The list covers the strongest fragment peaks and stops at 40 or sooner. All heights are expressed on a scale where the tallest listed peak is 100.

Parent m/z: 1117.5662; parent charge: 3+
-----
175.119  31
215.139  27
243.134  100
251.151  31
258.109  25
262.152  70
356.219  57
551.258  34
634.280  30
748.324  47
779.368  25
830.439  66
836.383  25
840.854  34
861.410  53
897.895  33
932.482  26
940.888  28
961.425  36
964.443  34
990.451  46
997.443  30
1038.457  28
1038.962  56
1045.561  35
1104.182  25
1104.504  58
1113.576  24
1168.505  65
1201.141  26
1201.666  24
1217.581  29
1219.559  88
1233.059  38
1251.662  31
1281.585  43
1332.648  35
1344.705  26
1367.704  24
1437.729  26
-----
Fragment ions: 215.139 a2 | 243.134 b2 | 356.219 b3 | 779.368 y7 | 836.383 y8 | 964.443 y10 | 1104.504 y12-CH4SO | 1168.505 y12 | 1217.581 y13-CH4SO | 1281.585 y13
Candidates:
  LELFPVELEKDSEGLGISIIGM(ox)GAGADM(ox)GLEK - tentative, 60%
Neutral mass: 3349.677 Da

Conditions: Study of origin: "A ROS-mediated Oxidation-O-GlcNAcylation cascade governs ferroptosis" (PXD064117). The sample is from Homo sapiens. Recorded for this sample: material: gel band of OGT protein; extract: SDS-PAGE in-gel trypsin digest. Digestion enzyme: trypsin. Instrument: Orbitrap Fusion Lumos; fragmentation: HCD.